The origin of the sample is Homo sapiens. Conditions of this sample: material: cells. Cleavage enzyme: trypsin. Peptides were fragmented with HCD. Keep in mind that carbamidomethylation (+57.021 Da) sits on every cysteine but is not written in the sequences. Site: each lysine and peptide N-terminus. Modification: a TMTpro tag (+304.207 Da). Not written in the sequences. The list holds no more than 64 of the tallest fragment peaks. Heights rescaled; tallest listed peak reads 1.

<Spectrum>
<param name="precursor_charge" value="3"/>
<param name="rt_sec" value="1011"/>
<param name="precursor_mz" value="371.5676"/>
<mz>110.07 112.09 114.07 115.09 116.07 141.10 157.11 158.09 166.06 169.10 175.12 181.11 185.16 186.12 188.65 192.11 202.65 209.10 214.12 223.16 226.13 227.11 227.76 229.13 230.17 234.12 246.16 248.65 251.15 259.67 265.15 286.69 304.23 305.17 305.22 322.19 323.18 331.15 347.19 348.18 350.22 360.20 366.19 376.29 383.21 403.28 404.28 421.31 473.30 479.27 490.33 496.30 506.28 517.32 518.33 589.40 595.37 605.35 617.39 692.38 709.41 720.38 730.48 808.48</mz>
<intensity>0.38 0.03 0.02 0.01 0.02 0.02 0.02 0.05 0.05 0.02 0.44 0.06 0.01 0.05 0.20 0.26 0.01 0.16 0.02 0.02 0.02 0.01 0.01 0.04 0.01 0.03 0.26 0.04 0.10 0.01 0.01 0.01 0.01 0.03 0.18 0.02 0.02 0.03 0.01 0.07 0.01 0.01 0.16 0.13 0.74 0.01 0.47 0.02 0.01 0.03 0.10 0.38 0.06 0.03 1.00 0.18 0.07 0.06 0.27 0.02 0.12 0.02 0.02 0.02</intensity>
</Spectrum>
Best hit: VNVIHAR, 0.99
Calculated mass: 1111.6787 Da | Precursor mass error: +2.1 ppm | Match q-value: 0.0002 | Species: Homo sapiens
Fragment matches:
175.12: y1
246.16: y2
383.21: y3
192.11: y3²⁺
496.30: y4
248.65: y4²⁺
595.37: y5
709.41: y6
404.28: b1
518.33: b2
617.39: b3
730.48: b4
157.11: y1-H2O
158.09: y1-NH3
229.13: y2-NH3
366.19: y3-NH3
479.27: y4-NH3
692.38: y6-NH3
376.29: a1
490.33: a2
589.40: a3
181.11: int(HA-CO)
186.12: int(NV-CO)
209.10: int(HA)
214.12: int(NV)
223.16: int(IH-CO)
251.15: int(IH)
322.19: int(IHA)
350.22: int(VIH)
110.07: Imm-H
112.09: Imm-R-NH3
305.22: tag ion